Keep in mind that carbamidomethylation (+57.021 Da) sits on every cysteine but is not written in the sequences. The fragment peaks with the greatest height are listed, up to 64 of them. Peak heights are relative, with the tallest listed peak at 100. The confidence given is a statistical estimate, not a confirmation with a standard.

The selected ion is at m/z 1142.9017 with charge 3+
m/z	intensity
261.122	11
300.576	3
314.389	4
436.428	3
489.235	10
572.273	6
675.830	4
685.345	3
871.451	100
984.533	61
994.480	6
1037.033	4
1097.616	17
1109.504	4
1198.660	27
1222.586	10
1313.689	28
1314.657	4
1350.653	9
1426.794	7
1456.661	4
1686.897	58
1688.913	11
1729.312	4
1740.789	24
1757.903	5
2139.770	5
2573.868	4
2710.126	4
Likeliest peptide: EMQGAGAHVIDIGAMSTAPYLDTIIPVEEEIR, 0.90
Modified residues: none | Precursor error: -0.4 ppm | Bond coverage: 12 of 31 | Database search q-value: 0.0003 | From protein: Putative dihydropteroate synthase (NVIE_023420, A0A060HSZ1) | Organism: Nitrososphaera viennensis | Order not fixed by the main ion series: E1-I10, G13-A14, M15-T17, P19-Y20, P26-R32
Fragment assignments: PY internal = 261.122, b10-NH3++ = 489.235, b14++ = 675.830, y7+ = 871.451, y8+ = 984.533, b10+ = 994.480, y9+ = 1097.616, b11+ = 1109.504, y10+ = 1198.660, b12+ = 1222.586, y11+ = 1313.689, y24-NH3++ = 1314.657, b14+ = 1350.653, y12+ = 1426.794, y14+ = 1686.897, b18+ = 1740.789, y15+ = 1757.903

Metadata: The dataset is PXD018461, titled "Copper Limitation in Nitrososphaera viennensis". Source species: Nitrososphaera viennensis EN76. Digested with trypsin. MS used: Q Exactive Plus. Note that fragments of known charge are reported as if singly charged.